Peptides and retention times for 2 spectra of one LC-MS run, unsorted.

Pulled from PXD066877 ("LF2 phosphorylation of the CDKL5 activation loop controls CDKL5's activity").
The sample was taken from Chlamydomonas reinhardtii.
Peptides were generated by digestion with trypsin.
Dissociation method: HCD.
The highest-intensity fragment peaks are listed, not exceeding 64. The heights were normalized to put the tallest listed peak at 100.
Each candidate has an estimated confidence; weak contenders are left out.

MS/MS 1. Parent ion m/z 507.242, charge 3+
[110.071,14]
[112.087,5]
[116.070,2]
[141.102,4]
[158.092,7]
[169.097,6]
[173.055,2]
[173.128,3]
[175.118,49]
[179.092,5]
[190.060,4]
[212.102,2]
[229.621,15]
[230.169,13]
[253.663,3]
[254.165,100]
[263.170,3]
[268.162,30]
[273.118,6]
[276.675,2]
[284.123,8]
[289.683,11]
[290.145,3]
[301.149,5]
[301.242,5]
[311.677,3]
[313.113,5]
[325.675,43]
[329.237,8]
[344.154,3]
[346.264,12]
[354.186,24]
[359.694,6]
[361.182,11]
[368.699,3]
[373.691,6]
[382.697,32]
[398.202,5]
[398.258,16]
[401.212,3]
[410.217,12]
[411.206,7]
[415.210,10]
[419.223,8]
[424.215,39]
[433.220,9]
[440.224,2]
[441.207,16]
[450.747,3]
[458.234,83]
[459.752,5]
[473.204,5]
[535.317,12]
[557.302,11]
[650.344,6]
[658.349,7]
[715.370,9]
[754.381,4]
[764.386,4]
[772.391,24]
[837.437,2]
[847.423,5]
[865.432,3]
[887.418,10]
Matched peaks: 110.071 [Imm-H], 112.087 [Imm-R-NH3], 141.102 [internal PA-CO], 158.092 [y1-NH3+], 169.097 [internal PA], 173.055 [internal DG], 175.118 [y1+], 229.621 [y4++], 230.169 [tag ion], 268.162 [b3-H3PO4++], 273.118 [y2-NH3+], 284.123 [internal PAD], 290.145 [y2+], 301.242 [a1+], 325.675 [b4-H3PO4++], 329.237 [b1+], 344.154 [y3-NH3+], 354.186 [b5-H3PO4++], 361.182 [y3+], 382.697 [b6-H3PO4++], 398.258 [b2-H3PO4+], 433.220 [b7-H3PO4++], 440.224 [y4-H2O+], 441.207 [y4-NH3+], 458.234 [y4+], 473.204 [b7-H2O++], 535.317 [b3-H3PO4+], 557.302 [y5+], 650.344 [b4-H3PO4+], 658.349 [y6+], 715.370 [y7+], 754.381 [y8-H2O+], 764.386 [b6-H3PO4+], 772.391 [y8+], 865.432 [b7-H3PO4+], 887.418 [y9+]
Interpretation: [TMT6plex]-VS[Phospho]HDGGTVPADR
How sure: 99%
Other possibilities: none
RT (min): 133.4

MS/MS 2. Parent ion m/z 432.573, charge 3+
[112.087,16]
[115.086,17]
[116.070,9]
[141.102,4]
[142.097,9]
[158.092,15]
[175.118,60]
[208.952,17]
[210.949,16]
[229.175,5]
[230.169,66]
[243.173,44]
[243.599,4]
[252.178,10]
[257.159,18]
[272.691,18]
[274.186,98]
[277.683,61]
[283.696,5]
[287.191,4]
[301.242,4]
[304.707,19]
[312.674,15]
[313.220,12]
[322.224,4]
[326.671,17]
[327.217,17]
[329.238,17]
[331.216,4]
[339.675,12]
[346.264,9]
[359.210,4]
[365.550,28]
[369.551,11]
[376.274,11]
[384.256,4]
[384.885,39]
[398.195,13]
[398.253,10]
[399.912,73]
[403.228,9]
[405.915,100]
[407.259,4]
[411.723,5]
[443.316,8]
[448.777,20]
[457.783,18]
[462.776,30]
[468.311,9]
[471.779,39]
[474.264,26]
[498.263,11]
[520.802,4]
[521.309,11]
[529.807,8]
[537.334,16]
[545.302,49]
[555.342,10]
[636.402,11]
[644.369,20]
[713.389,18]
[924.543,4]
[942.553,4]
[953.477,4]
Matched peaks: 112.087 [Imm-R-NH3], 158.092 [y1-NH3+], 175.118 [y1+], 230.169 [tag ion], 243.173 [b2++], 257.159 [y2-NH3+], 274.186 [y2+], 277.683 [b3-H3PO4++], 301.242 [a1+], 326.671 [b3++], 327.217 [b4-H3PO4++], 329.238 [b1+], 398.253 [b6-H3PO4++], 399.912 [precursor-H3PO4+++], 403.228 [y3+], 411.723 [b5++], 462.776 [b7-H3PO4++], 468.311 [b2-NH3+], 474.264 [y4+], 545.302 [y5+], 644.369 [y6+], 713.389 [y7-H3PO4+], 924.543 [b7-H3PO4+]
Interpretation: [TMT6plex]-VRS[Phospho]VAAEVR
How sure: 99%
Other possibilities: none
RT (min): 179.8